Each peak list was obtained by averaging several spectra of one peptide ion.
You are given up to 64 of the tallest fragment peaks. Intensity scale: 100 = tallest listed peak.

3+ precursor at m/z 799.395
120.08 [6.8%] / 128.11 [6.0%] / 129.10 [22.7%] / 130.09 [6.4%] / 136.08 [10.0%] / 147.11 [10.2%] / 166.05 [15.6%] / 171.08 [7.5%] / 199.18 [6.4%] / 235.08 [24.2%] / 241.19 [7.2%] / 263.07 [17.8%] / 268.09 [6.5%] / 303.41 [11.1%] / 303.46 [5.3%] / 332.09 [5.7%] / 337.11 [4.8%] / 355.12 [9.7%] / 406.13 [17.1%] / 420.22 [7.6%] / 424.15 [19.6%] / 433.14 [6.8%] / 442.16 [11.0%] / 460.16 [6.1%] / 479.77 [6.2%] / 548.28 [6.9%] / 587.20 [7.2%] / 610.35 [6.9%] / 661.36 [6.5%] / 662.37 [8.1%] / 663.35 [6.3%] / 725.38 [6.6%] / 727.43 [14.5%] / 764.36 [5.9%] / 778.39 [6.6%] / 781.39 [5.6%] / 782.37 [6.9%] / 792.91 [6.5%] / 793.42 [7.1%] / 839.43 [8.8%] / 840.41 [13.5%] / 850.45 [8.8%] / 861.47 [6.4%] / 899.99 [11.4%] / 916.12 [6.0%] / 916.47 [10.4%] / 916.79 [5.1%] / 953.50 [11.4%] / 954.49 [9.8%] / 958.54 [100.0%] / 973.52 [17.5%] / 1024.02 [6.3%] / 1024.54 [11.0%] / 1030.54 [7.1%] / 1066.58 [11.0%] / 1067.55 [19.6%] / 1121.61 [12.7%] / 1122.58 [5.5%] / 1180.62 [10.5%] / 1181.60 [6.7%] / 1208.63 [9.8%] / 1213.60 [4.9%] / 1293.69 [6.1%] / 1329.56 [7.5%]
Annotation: 147.11 is y1 +K, 610.35 is y5, 725.38 is y6 +D, 840.41 is y7 +D, 953.50 is y8 +I, 1066.58 is y9 +L, 1180.62 is y10 +N, 1293.69 is y11 +I, 792.91 is y13(2+) +YK, 850.45 is y14(2+) +D, 899.99 is y15(2+) +V, 973.52 is y16(2+) +F, 1024.02 is y17(2+) +T, 1067.55 is y18(2+) +S, 263.07 is b2 +N(deam)M(ox), 129.10 is y1-18, 130.09 is y1-17, 332.09 is b3-18, 433.14 is b4-18, 235.08 is a2, 120.08 is immonium F, 136.08 is immonium Y, 793.42 is y13(2+) 13C, 954.49 is y8 13C, 1024.54 is y17(2+) 13C
Potential peptides:
1. N(deam)M(ox)STFVDYKINLIDDSKFTK | 99%
Order not fixed by the main ion series: N1-M2, Y8-K9, S16-T19

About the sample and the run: Source organism: Escherichia coli. Note that fragmentation was by HCD.